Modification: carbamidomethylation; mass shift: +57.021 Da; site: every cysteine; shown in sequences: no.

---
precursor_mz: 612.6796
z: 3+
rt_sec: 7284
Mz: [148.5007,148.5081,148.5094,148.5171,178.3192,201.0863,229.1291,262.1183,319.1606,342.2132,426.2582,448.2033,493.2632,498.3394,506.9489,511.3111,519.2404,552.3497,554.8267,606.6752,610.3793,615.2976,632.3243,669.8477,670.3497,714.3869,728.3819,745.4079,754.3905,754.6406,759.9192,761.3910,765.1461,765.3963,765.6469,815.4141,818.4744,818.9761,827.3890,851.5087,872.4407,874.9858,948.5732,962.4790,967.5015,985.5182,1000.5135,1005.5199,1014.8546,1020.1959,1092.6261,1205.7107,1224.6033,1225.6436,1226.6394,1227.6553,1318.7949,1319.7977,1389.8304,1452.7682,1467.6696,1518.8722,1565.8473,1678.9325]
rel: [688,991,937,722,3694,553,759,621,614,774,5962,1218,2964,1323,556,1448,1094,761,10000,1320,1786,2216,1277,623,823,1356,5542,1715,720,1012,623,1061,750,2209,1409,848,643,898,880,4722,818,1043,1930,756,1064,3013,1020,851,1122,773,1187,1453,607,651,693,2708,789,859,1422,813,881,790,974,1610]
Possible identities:
1. AETEALLSGLPQQPLLR (near certain, 99%)
Molecular formula: C81H138N22O26 | Bond coverage: 15 of 16 | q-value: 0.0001 | Observed mass: 1835.017 Da | Residues the ladder does not order: P11-Q12
Fragment ions: 498.34 y4, 851.51 y7, 426.26 y7++, 511.31 y9++, 554.83 y10++, 818.47 y15++, 610.38 z5, 948.57 z8, 1092.63 z10, 1205.71 z11, 1318.79 z12, 1389.83 z13, 1518.87 z14, 874.99 z16++, 201.09 b2, 615.30 b6, 728.38 b7, 815.41 b8, 872.44 b9, 985.52 b10, 319.16 c3, 448.20 c4, 519.24 c5, 632.32 c6, 745.41 c7, 1227.66 c12, 1452.77 c14, 1565.85 c15, 1678.93 c16, 1319.80 z12+H, 967.50 b10-H2O, 606.68 parent-H2O+++, 818.98 y15++ isotope

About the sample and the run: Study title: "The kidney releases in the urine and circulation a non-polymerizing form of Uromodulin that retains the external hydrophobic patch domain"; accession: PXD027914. The sample: organism: Homo sapiens; method: Orbitrap Fusion Lumos, trypsin digest, EThcD. Digestion protease: trypsin. For these spectra the fragmentation method was EThcD.